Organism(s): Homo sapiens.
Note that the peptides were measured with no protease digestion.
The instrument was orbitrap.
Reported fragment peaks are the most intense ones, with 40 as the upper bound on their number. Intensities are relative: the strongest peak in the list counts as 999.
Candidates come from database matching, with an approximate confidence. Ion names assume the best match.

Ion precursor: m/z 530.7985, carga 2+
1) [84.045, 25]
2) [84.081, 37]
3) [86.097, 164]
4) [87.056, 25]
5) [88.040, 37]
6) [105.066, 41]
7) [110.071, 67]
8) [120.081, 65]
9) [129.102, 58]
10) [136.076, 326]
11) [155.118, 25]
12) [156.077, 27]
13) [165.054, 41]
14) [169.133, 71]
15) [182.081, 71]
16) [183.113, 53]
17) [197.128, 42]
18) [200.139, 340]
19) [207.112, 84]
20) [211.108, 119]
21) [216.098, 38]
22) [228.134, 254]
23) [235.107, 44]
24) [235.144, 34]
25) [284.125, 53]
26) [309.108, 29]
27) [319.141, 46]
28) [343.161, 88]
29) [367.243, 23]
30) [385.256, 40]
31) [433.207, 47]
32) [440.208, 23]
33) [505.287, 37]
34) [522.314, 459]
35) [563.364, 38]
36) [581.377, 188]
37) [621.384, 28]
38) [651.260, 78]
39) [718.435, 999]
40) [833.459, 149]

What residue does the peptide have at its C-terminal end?
Histidine, i.e. H.

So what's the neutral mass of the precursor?
Neutral mass: 1059.582 Da; formula: (m/z − 1.00728) × 2.

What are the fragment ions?
156.077: y1 +H; 522.314: y4 +PLR; 621.384: y5 +V; 718.435: y6 +P; 833.459: y7 +D; 228.134: b2 +NL; 343.161: b3 +D; 505.287: y4-NH3; 211.108: b2-NH3; 87.056: a1; 200.139: a2; 169.133: internal PV-CO; 197.128: internal PV; 367.243: internal PLR; 563.364: internal PVPLR; 86.097: imm L/I; 88.040: imm D; 110.071: imm H

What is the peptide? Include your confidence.
NLDPVPLRH (confident)

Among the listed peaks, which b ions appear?
b2 and b3.

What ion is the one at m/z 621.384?
m/z 621.384 = y5; the last 5 residues (VPLRH), charge 1+.

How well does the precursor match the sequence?
A theoretical m/z of 530.7985 puts the error at -0.1 ppm.

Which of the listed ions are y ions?
y1, y4, y5, y6 and y7.